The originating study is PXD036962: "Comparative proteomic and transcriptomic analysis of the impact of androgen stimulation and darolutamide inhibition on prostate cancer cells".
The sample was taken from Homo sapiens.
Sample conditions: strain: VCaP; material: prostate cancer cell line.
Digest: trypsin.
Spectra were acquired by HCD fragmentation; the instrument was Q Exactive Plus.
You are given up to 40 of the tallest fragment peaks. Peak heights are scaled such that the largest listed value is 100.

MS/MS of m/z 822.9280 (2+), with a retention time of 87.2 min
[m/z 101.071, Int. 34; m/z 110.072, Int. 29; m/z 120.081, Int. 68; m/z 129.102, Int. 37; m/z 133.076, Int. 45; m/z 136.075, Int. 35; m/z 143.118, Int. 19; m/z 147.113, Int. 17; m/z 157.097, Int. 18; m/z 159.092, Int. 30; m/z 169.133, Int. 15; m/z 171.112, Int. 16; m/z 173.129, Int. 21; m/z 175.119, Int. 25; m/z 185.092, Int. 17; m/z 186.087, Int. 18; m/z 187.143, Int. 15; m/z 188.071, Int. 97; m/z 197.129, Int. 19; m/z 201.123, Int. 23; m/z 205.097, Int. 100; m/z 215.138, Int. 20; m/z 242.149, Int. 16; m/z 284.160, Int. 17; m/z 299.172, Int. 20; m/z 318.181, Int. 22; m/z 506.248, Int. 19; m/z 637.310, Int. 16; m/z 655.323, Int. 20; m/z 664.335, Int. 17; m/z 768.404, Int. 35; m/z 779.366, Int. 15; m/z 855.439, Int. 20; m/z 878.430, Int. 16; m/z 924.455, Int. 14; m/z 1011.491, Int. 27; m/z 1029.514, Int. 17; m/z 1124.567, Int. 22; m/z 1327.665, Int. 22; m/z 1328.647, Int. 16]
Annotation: 205.097 [y1 +W], 318.181 [y2 +L], 185.092 [b2 +SP], 284.160 [b3 +V], 655.323 [b6 +FSH], 768.404 [b7 +L], 855.439 [b8 +S], 1327.665 [b13], 664.335 [b13++], 637.310 [b6-H2O], 924.455 [b9-H2O], 1011.491 [b10-H2O], 506.248 [b10-H2O++], 1124.567 [b11-H2O], 157.097 [a2], 143.118 [internal-GL-CO], 169.133 [internal-PV-CO], 171.112 [internal-GL], 173.129 [internal-LS-CO], 186.087 [internal-QG], 197.129 [internal-PV], 201.123 [internal-LS], 242.149 [internal-LQ], 299.172 [internal-LQG], 101.071 [immonium Q], 110.072 [immonium H], 120.081 [immonium F], 159.092 [immonium W]
Ranking: {"SPVFSHLSSSLQGLW": 0.99}
Molecular formula: C76H113N19O22
Error: +6.5 ppm
Explained intensity: 67%
Bonds covered: 7 of 14
From protein: ATP-binding cassette sub-family C member 4 (ABCC4, O15439)
Taxon: Homo sapiens
Precursor neutral mass: 1643.841 Da
Termini: one end was not made by the enzyme
Residues the ladder does not order: S1-P2, F4-H6, S9-G13